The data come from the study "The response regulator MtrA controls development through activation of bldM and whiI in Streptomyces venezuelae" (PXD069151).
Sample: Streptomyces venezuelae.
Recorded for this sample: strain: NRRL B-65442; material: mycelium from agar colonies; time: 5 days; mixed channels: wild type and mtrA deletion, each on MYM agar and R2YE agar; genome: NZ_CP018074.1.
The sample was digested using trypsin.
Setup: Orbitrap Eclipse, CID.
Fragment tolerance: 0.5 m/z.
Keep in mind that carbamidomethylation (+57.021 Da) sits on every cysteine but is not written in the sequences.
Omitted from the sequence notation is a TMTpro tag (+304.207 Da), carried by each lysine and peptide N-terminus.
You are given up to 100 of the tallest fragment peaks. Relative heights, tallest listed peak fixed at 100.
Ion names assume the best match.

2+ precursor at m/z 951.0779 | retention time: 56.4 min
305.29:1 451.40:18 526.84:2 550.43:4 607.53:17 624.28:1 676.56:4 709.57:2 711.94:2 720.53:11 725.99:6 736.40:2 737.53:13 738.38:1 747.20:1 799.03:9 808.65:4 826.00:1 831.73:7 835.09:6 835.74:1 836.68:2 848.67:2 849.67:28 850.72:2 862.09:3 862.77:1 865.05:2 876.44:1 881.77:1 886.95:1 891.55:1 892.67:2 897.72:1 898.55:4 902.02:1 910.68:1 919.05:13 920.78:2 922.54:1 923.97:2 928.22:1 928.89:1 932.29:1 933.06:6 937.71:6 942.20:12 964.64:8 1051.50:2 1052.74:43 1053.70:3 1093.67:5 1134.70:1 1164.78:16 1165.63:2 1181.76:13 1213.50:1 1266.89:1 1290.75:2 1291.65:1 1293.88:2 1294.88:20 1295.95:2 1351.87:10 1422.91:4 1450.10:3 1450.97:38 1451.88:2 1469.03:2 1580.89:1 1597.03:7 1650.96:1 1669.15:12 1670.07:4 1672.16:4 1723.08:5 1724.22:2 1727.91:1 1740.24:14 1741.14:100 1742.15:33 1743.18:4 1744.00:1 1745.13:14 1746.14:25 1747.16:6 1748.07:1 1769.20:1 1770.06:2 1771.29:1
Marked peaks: [(451.40, "y1"), (550.43, "y2"), (607.53, "y3"), (720.53, "y4"), (964.64, "y6"), (1164.78, "y8"), (737.53, "b1"), (937.71, "b3"), (1181.76, "b5"), (1294.88, "b6"), (1351.87, "b7"), (676.56, "b7++"), (1450.97, "b8"), (725.99, "b8++"), (849.67, "b2-NH3"), (920.78, "b3-NH3"), (1422.91, "a8"), (942.20, "precursor-H2O++"), (738.38, "b1 13C"), (850.72, "b2-NH3 13C"), (1165.63, "y8 13C"), (1295.95, "b6 13C"), (1451.88, "b8 13C")]
Candidate: KEAEDIGVK, 70% / KEADEIGVK, 25%
Two adjacent residues could be the other way round.
Neutral mass: 1900.141 Da